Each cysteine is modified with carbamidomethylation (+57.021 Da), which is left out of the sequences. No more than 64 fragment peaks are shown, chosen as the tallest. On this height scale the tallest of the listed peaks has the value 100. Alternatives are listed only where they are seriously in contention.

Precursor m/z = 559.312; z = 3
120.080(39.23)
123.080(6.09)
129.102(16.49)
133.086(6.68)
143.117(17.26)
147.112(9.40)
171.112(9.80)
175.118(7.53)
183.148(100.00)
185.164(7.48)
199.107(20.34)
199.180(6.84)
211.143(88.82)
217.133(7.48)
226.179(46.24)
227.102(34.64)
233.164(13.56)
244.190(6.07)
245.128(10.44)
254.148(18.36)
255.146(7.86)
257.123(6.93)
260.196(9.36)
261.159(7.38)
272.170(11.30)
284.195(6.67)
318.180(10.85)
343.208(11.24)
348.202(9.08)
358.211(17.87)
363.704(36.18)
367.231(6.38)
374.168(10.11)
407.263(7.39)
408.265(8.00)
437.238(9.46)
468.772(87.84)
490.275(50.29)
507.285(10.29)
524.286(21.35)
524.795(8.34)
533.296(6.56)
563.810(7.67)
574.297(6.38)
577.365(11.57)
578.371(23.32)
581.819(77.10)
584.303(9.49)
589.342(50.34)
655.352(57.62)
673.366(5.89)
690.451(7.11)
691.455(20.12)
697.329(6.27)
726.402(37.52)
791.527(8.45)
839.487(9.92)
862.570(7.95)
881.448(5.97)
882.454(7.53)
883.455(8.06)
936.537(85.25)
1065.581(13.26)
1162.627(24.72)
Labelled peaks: 175.118 (y1 +R), 272.170 (y2 +P), 343.208 (y3 +A), 490.275 (y4 +F), 589.342 (y5 +V), 726.402 (y6 +H), 363.704 (y6++), 839.487 (y7 +L), 936.537 (y8 +P), 468.772 (y8++), 1065.581 (y9 +E), 533.296 (y9++), 1162.627 (y10 +P), 581.819 (y10++), 655.352 (y11++ +F), 437.238 (y11+++), 507.285 (y13+++ +PL), 254.148 (b2 +[+43.0058]-LP), 367.231 (b3 +L), 255.146 (y2-NH3), 524.286 (y9-H2O++), 129.102 (a1), 183.148 (internal-PL-CO), 199.107 (internal-PE-CO), 211.143 (internal-PL), 217.133 (internal-FP-CO), 227.102 (internal-PE), 233.164 (internal-LF-CO), 245.128 (internal-FP), 261.159 (internal-LF), 318.180 (internal-VFA), 348.202 (internal-PLH), 358.211 (internal-PLF), 374.168 (internal-FPE), 574.297 (internal-PEPLH), 584.303 (internal-PLFPE), 673.366 (internal-PEPLHV), 120.080 (imm F)
Proposed peptides:
* [+43.0058]-LPLFPEPLHVFAPR, confident, 99%
PTMs: carbamylation on the N-terminus
Monoisotopic mass: 1674.9246 Da
Source protein: DNA (cytosine-5)-methyltransferase 1 (DNMT1, P26358)
Organism: Homo sapiens
Observed mass: 1674.914 Da
Order taken from the database: none

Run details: The sample was taken from Homo sapiens. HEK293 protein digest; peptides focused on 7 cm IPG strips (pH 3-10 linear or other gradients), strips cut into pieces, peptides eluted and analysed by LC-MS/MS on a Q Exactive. Sample details: run type: fraction series; strain: HEK293; material: cells; dose: 1 mg peptide; fraction: 03. enzyme=trypsin. The peptide ions were fragmented by HCD.